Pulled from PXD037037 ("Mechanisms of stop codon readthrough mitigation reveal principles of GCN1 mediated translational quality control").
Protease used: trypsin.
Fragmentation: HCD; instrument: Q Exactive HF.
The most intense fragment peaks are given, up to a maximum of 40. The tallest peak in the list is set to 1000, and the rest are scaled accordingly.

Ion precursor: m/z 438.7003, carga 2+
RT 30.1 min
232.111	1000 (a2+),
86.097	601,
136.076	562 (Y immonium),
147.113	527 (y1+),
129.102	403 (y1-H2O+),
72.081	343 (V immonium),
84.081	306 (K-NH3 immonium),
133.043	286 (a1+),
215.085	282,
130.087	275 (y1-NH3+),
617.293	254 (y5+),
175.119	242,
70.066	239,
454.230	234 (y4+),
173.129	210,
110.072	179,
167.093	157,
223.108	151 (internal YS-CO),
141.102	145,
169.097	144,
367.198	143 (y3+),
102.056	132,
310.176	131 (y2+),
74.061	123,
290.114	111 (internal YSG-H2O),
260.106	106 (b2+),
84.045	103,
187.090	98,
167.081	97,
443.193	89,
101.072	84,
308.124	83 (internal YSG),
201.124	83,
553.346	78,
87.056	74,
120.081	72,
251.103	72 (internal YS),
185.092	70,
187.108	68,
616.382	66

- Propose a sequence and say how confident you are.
  C(cam)VYSGYK
Estimated probability: 99%
Lower-ranked matches: none found

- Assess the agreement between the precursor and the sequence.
  A theoretical m/z of 438.6996 puts the error at +1.5 ppm.

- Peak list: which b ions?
  b2.